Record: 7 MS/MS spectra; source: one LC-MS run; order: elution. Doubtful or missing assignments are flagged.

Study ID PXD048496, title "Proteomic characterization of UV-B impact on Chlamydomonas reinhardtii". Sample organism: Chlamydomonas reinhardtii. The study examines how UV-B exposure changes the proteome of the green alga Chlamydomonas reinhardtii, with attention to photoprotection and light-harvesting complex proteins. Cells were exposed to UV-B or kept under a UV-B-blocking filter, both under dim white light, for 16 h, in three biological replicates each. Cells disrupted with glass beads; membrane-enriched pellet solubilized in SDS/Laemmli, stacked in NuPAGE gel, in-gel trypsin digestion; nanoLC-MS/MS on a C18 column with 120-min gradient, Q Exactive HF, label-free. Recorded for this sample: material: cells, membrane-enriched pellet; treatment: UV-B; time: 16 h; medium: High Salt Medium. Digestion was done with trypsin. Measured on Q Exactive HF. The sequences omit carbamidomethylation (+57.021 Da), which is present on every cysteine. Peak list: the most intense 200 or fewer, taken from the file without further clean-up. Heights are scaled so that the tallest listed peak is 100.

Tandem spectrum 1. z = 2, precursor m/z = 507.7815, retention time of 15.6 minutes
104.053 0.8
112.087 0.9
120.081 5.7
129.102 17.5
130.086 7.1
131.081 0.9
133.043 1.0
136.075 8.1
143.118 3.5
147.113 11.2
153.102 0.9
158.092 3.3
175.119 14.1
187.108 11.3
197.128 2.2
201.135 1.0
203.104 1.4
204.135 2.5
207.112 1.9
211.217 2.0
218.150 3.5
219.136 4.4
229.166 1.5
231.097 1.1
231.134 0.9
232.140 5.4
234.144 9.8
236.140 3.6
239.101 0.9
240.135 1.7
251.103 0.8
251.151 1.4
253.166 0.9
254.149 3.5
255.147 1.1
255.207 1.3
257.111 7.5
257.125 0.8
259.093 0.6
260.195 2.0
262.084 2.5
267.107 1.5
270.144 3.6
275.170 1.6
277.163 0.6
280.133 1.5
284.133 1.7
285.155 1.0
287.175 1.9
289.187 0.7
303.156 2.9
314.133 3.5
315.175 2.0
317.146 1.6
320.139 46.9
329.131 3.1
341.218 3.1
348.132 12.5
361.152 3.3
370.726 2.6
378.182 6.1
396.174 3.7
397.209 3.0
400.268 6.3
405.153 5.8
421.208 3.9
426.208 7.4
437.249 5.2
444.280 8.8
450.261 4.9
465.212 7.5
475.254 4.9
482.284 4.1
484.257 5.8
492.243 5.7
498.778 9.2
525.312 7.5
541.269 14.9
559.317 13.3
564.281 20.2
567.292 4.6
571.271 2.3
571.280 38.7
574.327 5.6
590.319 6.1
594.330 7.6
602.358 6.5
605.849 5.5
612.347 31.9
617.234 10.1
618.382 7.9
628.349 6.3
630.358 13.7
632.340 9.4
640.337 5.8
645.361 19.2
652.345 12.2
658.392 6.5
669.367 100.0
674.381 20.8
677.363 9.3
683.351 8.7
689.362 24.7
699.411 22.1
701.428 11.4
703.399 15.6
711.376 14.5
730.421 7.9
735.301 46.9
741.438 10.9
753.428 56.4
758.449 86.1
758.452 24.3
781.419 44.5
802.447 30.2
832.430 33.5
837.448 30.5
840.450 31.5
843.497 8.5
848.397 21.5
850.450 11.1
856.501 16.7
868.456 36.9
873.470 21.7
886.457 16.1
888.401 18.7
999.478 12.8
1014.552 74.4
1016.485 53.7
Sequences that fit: {"[+27.9949]-LDGTRPLSK": "85%"}
Monoisotopic mass: 1013.5506 Da | Organism: Chlamydomonas reinhardtii
What each peak is: 112.087 [imm(R-NH3)], 129.102 [y1-H2O+], 130.086 [y1-NH3+], 147.113 [y1+], 234.144 [y2+], 239.101 [b2-H2O+], 257.111 [b2+], 314.133 [b3+], 370.726 [y7-H2O++], 426.208 [b8-NH3++], 437.249 [y8++], 444.280 [y4+], 498.778 [p-H2O++], 571.280 [b5+], 701.428 [y6+], 753.428 [a7+], 758.452 [y7+], 781.419 [b7+], 840.450 [a8+], 850.450 [b8-H2O+], 868.456 [b8+], 873.470 [y8+], 1014.552 [p+]

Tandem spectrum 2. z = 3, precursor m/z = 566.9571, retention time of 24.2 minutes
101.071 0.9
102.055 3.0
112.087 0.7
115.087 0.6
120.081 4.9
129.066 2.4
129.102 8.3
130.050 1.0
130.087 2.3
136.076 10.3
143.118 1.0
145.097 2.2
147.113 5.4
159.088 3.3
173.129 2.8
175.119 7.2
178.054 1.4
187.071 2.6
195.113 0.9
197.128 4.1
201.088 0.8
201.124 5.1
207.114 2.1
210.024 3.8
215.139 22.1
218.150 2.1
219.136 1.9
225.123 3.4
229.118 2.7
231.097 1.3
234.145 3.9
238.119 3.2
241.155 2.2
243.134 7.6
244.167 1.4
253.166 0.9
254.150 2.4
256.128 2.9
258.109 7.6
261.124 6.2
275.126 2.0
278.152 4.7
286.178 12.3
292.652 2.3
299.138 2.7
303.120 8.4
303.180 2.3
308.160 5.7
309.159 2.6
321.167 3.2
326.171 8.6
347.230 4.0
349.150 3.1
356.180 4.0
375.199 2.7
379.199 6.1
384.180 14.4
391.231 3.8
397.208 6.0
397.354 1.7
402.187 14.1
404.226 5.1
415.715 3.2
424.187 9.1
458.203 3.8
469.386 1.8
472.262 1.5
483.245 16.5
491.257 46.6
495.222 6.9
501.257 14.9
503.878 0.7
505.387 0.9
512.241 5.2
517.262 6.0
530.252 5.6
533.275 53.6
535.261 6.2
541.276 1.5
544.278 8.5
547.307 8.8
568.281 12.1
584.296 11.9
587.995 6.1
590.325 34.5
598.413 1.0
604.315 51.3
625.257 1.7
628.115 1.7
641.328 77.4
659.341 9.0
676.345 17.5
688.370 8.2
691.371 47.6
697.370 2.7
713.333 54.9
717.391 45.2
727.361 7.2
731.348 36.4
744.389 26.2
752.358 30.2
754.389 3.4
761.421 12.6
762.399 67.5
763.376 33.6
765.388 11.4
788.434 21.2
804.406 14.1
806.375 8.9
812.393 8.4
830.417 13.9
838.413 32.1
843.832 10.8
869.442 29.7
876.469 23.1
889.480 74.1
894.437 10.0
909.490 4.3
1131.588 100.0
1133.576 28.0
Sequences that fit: {"[+27.9949]-HHVVTEVVEPYYAK": "75%"}
What each peak is: 102.055 [imm(E)], 129.102 [y1-H2O+], 130.087 [y1-NH3+], 136.076 [imm(Y)], 147.113 [y1+], 201.124 [y2-NH3+], 218.150 [y2+], 275.126 [a2+], 292.652 [b5-H2O++], 303.120 [b2+], 308.160 [int. VEP-H2O], 321.167 [y5++], 326.171 [int. VEP], 384.180 [b3-H2O+], 402.187 [b3+], 415.715 [b7++], 424.187 [int. PYY], 483.245 [b4-H2O+], 495.222 [int. PYYA], 501.257 [b4+], 544.278 [y4+], 584.296 [b5-H2O+], 641.328 [y5+], 713.333 [b6-H2O+], 731.348 [b6+], 752.358 [y6-H2O+], 830.417 [b7+], 869.442 [y7+]

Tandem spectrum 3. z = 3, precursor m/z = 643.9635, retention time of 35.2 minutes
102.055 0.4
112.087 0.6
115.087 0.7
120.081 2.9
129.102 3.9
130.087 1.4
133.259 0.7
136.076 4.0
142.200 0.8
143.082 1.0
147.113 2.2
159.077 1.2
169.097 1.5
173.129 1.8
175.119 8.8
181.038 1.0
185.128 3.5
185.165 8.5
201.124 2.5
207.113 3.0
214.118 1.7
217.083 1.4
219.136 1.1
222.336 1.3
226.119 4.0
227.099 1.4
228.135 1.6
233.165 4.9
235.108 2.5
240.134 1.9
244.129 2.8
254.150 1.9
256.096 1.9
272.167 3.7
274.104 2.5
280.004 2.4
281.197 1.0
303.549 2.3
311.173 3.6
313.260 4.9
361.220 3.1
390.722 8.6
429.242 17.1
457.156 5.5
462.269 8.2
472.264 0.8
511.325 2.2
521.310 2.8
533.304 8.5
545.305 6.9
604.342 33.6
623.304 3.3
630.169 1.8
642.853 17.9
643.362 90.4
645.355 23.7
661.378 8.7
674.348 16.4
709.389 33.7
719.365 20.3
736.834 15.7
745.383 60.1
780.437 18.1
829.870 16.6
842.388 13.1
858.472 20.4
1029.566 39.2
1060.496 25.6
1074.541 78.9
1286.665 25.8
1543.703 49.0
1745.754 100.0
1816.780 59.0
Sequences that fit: {"LASDAFGSVPDEDAATSVR, carrying a sodium ion in place of a proton (+21.982 Da) at an undetermined site": "90%"}
Organism: Chlamydomonas reinhardtii
What each peak is: 112.087 [imm(R-NH3)], 115.087 [int. AA-CO], 120.081 [imm(F)], 143.082 [int. AA], 159.077 [int. AS], 175.119 [y1+], 185.128 [b2+], 226.119 [int. GSV-H2O], 244.129 [int. GSV], 254.150 [b3-H2O+], 274.104 [int. ASD], 361.220 [y3+], 462.269 [y4+], 533.304 [y5+], 604.342 [y6+], 719.365 [y7+], 736.834 [y14++], 829.870 [y16++], 1060.496 [b11+], 1543.703 [y15+], 1745.754 [y17+], 1816.780 [y18+]

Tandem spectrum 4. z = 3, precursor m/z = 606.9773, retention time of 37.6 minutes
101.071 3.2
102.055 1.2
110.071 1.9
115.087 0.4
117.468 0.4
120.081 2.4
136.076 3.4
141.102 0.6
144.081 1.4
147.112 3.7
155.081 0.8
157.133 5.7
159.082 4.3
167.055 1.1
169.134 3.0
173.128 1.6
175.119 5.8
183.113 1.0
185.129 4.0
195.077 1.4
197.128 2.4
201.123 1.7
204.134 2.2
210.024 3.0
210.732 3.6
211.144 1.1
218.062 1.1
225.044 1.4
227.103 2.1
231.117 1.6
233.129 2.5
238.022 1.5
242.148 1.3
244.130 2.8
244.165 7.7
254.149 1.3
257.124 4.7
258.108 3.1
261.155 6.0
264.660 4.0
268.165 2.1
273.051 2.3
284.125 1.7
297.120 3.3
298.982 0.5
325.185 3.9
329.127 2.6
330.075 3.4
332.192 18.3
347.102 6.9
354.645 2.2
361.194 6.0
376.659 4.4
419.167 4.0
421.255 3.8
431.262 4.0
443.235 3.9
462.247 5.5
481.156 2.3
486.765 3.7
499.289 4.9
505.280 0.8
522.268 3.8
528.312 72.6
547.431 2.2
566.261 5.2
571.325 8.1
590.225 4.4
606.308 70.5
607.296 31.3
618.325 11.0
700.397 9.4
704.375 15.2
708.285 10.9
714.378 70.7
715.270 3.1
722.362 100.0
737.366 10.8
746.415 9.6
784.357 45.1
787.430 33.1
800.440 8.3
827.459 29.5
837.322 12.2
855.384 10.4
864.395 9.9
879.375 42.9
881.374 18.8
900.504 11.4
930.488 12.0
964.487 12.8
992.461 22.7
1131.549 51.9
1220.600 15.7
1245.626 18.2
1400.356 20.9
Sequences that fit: {"GAQLTQEELLGEPVAGGK + a sodium ion in place of a proton (+21.982 Da) (site open)": "90%"}
Organism: Chlamydomonas reinhardtii
What each peak is: 101.071 [a2+], 102.055 [imm(E)], 147.112 [y1+], 204.134 [y2+], 244.130 [y3-NH3+], 257.124 [b3+], 261.155 [y3+], 264.660 [y6++], 268.165 [int. PVA], 284.125 [int. GEP], 325.185 [int. PVAG], 332.192 [y4+], 431.262 [y5+], 528.312 [y6+], 714.378 [y8+], 827.459 [y9+], 879.375 [b8+], 992.461 [b9+], 1220.600 [y12+]

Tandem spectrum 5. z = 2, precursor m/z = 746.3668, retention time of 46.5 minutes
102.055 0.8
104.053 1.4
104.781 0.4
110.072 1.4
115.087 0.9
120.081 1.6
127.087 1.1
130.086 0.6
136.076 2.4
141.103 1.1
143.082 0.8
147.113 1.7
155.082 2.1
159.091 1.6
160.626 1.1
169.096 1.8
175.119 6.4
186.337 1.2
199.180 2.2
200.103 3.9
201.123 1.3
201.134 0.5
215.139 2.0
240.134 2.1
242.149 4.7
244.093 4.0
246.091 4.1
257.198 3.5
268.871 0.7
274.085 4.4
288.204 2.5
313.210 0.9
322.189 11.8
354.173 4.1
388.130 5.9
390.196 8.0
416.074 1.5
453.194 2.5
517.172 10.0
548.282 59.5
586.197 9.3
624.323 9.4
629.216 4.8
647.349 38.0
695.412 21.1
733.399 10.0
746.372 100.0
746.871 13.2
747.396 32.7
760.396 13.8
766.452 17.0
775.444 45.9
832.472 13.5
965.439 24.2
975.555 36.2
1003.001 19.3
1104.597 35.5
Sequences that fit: {"[+27.9949]-NMNESLKVPEFR": "90%"}
Monoisotopic mass: 1490.7188 Da | Organism: Chlamydomonas reinhardtii
What each peak is: 102.055 [imm(E)], 104.053 [imm(M)], 120.081 [imm(F)], 175.119 [y1+], 201.123 [int. SL], 244.093 [int. NE], 246.091 [a2+], 274.085 [b2+], 322.189 [y2+], 388.130 [b3+], 517.172 [b4+], 548.282 [y4+], 586.197 [b5-H2O+], 647.349 [y5+], 775.444 [y6+], 975.555 [y8+], 1104.597 [y9+]

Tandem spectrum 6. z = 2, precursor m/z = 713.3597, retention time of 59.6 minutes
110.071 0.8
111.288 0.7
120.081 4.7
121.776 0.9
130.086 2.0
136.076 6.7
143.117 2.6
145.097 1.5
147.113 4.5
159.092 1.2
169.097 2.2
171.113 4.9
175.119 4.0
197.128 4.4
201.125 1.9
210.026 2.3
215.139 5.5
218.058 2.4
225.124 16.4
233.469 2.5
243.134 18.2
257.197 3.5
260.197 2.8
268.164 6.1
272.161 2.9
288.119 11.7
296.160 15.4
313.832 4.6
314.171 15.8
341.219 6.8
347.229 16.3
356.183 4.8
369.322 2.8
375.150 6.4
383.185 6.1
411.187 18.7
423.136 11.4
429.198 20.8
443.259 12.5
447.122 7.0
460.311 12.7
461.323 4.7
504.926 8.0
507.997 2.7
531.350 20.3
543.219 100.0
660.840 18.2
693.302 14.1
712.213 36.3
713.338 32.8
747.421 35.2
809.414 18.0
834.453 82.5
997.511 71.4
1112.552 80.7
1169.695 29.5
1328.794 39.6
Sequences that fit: {"[+27.9949]-LTADYSSEALSIK": "90%"}
Monoisotopic mass: 1424.7035 Da | Organism: Chlamydomonas reinhardtii
What each peak is: 130.086 [y1-NH3+], 136.076 [imm(Y)], 147.113 [y1+], 201.125 [int. LS], 215.139 [a2+], 225.124 [b2-H2O+], 243.134 [b2+], 260.197 [y2+], 272.161 [int. ALS], 288.119 [int. TAD], 296.160 [b3-H2O+], 314.171 [b3+], 347.229 [y3+], 375.150 [int. SSEA], 411.187 [b4-H2O+], 429.198 [b4+], 460.311 [y4+], 531.350 [y5+], 747.421 [y7+], 834.453 [y8+], 997.511 [y9+], 1112.552 [y10+]

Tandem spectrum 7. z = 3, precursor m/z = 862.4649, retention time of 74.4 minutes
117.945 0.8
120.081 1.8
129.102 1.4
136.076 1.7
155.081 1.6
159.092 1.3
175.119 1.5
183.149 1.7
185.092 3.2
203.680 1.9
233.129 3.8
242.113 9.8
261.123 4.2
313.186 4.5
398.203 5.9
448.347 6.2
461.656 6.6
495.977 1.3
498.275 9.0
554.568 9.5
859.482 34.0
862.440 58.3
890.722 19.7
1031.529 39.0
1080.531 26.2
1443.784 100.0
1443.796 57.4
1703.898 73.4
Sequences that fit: {"[+27.9949]-VGGVGGTNLVPYPTATTISPRPFGAK": "35%"}
What each peak is: 120.081 [imm(F)], 129.102 [y1-H2O+], 136.076 [imm(Y)], 185.092 [b2+], 233.129 [int. PY-CO], 242.113 [b3+], 261.123 [int. PY], 398.203 [b5+], 859.482 [y8+], 1443.796 [y14+], 1703.898 [y16+]